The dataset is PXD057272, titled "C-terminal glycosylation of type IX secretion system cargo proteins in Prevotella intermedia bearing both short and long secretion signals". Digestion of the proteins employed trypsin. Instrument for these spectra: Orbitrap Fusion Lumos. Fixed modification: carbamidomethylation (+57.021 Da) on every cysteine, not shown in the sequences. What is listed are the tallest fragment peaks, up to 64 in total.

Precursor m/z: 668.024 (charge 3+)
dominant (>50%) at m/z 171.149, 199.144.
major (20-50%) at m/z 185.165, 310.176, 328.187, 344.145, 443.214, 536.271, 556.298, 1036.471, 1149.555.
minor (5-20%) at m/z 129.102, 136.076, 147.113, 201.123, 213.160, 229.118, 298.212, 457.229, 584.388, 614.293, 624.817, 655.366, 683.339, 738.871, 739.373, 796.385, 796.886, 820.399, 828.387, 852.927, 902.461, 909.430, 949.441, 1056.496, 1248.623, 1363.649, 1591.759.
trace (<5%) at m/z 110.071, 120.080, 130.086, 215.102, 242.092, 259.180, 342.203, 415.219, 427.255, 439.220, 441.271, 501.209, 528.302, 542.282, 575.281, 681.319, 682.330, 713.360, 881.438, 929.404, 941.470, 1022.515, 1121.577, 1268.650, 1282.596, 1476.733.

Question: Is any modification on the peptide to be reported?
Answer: The answer is no.

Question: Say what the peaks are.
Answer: 147.113 y1; 310.176 y2; 439.220 y3; 536.271 y4; 683.339 y5; 820.399 y6; 949.441 y7; 1036.471 y8; 1149.555 y9; 575.281 y9^2+; 1248.623 y10; 624.817 y10^2+; 1363.649 y11; 682.330 y11^2+; 1476.733 y12; 738.871 y12^2+; 1591.759 y13; 796.385 y13^2+; 852.927 y14^2+; 902.461 y15^2+; 199.144 b2; 298.212 b3; 129.102 y1-18; 130.086 y1-17; 171.149 a2; 185.165 int(VI-28); 201.123 int(IS); 213.160 int(VI); 215.102 int(DV); 229.118 int(ID); 328.187 int(VID); 342.203 int(IDL); 344.145 int(DLD); 415.219 int(DVIS); 427.255 int(VVID); 441.271 int(VIDL); 443.214 int(DLDV); 457.229 int(IDLD); 501.209 int(SEHF); 110.071 immonium H; 120.080 immonium F; 136.076 immonium Y; 739.373 y12^2+ isotope; 796.886 y13^2+ isotope

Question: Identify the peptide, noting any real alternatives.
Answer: VVVIDLDVISEHFPEYK [0.99]